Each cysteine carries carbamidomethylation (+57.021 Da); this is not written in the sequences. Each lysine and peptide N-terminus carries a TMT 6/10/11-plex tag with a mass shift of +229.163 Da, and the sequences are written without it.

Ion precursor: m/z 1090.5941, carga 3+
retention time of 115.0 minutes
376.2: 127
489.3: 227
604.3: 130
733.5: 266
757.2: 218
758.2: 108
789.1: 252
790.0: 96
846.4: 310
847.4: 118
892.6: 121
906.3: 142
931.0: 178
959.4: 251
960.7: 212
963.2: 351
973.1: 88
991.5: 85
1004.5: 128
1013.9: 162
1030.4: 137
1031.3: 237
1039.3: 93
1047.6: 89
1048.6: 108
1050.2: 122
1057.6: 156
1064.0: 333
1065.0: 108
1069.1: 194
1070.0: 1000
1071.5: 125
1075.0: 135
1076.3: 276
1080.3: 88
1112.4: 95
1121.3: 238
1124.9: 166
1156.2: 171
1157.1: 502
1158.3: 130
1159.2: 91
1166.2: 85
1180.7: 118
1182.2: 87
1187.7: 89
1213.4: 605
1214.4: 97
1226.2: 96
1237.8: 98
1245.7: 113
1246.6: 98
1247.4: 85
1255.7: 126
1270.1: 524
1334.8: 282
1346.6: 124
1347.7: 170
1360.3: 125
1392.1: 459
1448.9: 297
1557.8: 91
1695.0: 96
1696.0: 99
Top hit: RGPTGVITTTM(ox)TDSFLTSQALLEDLK (confidence 99%)
Molecular formula: C137[13C]8H243N33[15N]2O47S | Theoretical neutral mass: 3268.7630 Da | Error: -0.8 ppm | Matched intensity: 27% | Bond coverage: 13 of 25 | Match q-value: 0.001 | Order not shown by the fragments: R1-I7, M11-D13, S14-F15, S18-Q19
Assignments: 376.2 y1, 489.3 y2, 604.3 y3, 733.5 y4, 846.4 y5, 959.4 y6, 1030.4 y7, 1245.7 y9, 1346.6 y10, 1180.7 y19++, 1213.4 b10, 789.1 b13++, 906.3 b15++, 1156.2 b20++, 1047.6 b18-H2O++, 1214.4 b10 13C, 1246.6 y9 13C

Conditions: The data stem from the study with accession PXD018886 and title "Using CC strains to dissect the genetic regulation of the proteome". Source species: Mus musculus. Sample details: material: liver; strain: Collaborative Cross inbred strains (mixed); mixed: 10 Collaborative Cross mice of both sexes plus pooled reference channel. Proteolytic enzyme: trypsin. Tandem mass spectra were obtained on Orbitrap Fusion Lumos by means of CID fragmentation. Fragment masses are of low resolution, good to about 0.5 m/z.